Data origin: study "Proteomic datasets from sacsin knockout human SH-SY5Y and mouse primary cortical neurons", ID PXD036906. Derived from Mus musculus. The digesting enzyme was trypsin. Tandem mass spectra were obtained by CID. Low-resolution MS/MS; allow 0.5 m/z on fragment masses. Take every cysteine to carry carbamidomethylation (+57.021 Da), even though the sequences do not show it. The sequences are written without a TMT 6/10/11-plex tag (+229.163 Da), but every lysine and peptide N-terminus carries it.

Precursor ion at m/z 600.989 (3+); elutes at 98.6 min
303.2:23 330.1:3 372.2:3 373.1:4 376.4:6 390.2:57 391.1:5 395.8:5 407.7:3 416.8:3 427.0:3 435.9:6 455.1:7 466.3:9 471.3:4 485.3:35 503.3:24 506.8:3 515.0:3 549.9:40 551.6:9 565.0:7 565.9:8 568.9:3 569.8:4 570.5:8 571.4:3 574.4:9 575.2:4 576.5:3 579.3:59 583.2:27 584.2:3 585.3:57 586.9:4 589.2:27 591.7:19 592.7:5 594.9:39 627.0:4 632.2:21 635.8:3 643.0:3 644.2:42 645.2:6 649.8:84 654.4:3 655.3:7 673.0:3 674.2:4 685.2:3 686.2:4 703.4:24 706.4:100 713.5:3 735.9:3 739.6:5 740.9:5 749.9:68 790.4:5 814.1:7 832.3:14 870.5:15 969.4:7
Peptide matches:
- AETLPEVEAELSQR: 99%
Mods: only the fixed ones; Elemental formula: C74[13C]4H130N19[15N]O28; Matched intensity: 76%; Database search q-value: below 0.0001; Observed mass: 1799.945 Da; Stretches of unproven order: A1-T3, P5-E6, Q13-R14
Marked peaks: 303.2 is y(2) | 372.2 is y(3)-H2O | 390.2 is y(3) | 391.1 is y(3) iso1 | 416.8 is y(7)^2 | 466.3 is y(8)^2 | 485.3 is b(7)^2 | 503.3 is y(4) | 549.9 is b(8)^2 | 570.5 is y(10)-H2O^2 | 579.3 is y(10)^2 | 585.3 is b(9)^2 | 594.9 is prec-H2O^3 | 632.2 is y(5) | 635.8 is y(11)^2 | 644.2 is b(4) | 645.2 is b(4) iso1 | 649.8 is b(10)^2 | 703.4 is y(6) | 706.4 is b(11)^2 | 749.9 is b(12)^2 | 832.3 is y(7) | 870.5 is b(6) | 969.4 is b(7)